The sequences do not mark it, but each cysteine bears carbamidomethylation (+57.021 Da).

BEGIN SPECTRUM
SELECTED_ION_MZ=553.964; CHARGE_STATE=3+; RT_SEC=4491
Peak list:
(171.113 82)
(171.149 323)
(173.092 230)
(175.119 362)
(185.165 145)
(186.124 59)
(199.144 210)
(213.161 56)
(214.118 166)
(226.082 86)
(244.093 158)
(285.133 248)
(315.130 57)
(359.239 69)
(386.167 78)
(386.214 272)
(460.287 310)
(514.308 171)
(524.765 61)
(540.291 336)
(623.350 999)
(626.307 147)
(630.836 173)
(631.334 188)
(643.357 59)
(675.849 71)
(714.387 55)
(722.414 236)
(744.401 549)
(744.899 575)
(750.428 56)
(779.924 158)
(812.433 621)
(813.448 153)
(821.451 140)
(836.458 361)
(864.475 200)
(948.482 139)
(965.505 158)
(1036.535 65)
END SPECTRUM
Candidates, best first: none found
Neutral mass: 1658.870 Da

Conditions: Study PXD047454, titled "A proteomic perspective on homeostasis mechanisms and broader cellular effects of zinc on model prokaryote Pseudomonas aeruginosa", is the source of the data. In terms of species, the sample is from Pseudomonas aeruginosa PAO1. Proteins were proteolysed with trypsin. Instrument: Q Exactive.